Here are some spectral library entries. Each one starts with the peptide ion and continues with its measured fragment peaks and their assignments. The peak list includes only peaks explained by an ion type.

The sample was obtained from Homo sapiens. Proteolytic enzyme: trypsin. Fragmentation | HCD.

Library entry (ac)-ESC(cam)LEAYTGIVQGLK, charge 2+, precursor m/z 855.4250
101.071,15.80 "Q immonium"; 129.102,63.04 "y1-H2O"; 130.087,16.17 "y1-NH3"; 133.043,85.50 "C(cam) immonium"; 136.076,18.18 "Y immonium"; 144.065,16.22 "a1"; 147.113,34.16 "y1"; 228.134,59.67 "VQ internal"; 241.082,59.86 "b2-H2O"; 243.134,16.46 "LE internal"
274.122,15.61 "C(cam)L internal"; 285.156,19.67 "VQG internal"; 317.219,58.89 "y3"; 401.113,93.60 "b3-H2O"; 419.124,100.00 "b3"; 428.251,59.72 "y4-NH3"; 445.276,57.86 "y4"; 532.208,28.34 "b4"; 544.346,94.43 "y5"; 714.455,31.91 "y7"
815.497,98.14 "y8"; 978.563,76.51 "y9"; 1049.597,66.89 "y10"; 1178.642,71.34 "y11"
Confidence: very strong, 99%

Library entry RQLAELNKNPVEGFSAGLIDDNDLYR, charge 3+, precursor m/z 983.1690
157.108,13.87 "y1-H2O"; 169.134,6.41 "PV-CO internal"; 175.119,16.13 "y1"; 197.128,6.67 "PV internal"; 285.166,8.17 "b2"; 338.181,12.02 "y2"; 398.249,10.75 "b3"; 451.266,49.95 "y3"; 469.288,17.13 "b4"; 598.332,74.32 "b5"
680.338,80.03 "y5"; 711.418,57.23 "b6"; 795.361,51.51 "y6"; 825.459,43.14 "b7"; 910.390,100.00 "y7"; 953.549,42.82 "b8"; 1023.472,85.25 "y8"; 1136.563,17.43 "y9"; 1193.586,96.78 "y10"; 1264.616,51.27 "y11"
1351.649,59.86 "y12"; 1555.728,35.69 "y14"; 1684.760,12.08 "y15"
Confidence: very strong, 99%

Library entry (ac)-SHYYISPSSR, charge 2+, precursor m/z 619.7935
110.072,4.45 "H immonium"; 136.076,2.52 "Y immonium"; 175.119,6.93 "y1"; 239.114,9.80 "a2"; 245.125,1.45 "y2-NH3"; 249.099,23.80 "b2-H2O"; 267.109,70.61 "b2"; 273.136,1.39 "HY-CO internal"; 299.139,1.71 "YY-CO internal"; 301.129,2.49 "HY internal"
327.133,1.74 "YY internal"; 412.162,17.74 "b3-H2O"; 429.210,7.50 "y4-NH3"; 430.173,34.52 "b3"; 446.237,14.62 "y4"; 516.238,3.14 "y5-NH3"; 533.270,40.92 "y5"; 555.274,4.59 "y9++"; 565.243,2.17 "a4"; 575.224,9.66 "b4-H2O"
593.237,7.70 "b4"; 610.789,34.79 "precursor-H2O++"; 646.354,40.01 "y6"; 678.326,1.37 "a5"; 688.311,2.42 "b5-H2O"; 706.320,3.03 "b5"; 775.341,1.95 "b6-H2O"; 792.391,2.37 "y7-NH3"; 809.417,85.30 "y7"; 954.475,1.83 "y8-H2O"
955.457,1.87 "y8-NH3"; 972.480,100.00 "y8"
Confidence: very strong, 99%

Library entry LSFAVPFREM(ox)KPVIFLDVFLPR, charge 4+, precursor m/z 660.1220
120.081,100.00 "F immonium"; 158.092,5.32 "y1-NH3"; 169.133,20.08 "VP-CO internal"; 173.128,24.82 "a2"; 175.119,10.01 "y1"; 183.113,5.29 "b2-H2O"; 191.118,18.95 "FA-CO internal"; 197.128,16.19 "VP internal"; 201.123,18.85 "b2"; 207.113,25.10 "SF-CO internal"
219.113,32.67 "FA internal"; 226.155,7.00 "KP internal"; 233.164,12.41 "IF-CO internal"; 235.107,29.03 "SF internal"; 255.145,20.89 "y2-NH3"; 261.160,6.68 "IF internal"; 272.171,20.68 "y2"; 288.133,4.54 "SFA-H2O internal"; 306.144,31.49 "SFA internal"; 310.213,5.35 "PVI internal"
330.181,10.62 "b3-H2O"; 362.170,4.65 "DVF internal"; 376.186,5.41 "FLD internal"; 385.256,12.18 "y3"; 419.229,5.02 "b4"; 532.324,38.87 "y4"; 631.394,47.05 "y5"; 746.418,43.02 "y6"; 805.400,11.97 "PFREM(ox)K internal"; 859.503,23.65 "y7"
937.524,7.73 "b16-H2O++"; 1006.572,35.57 "y8"; 1028.591,19.19 "y17-CH4SO++"; 1060.589,10.04 "y17++"; 1119.656,19.84 "y9"; 1315.777,7.53 "y11"
Confidence: very strong, 99%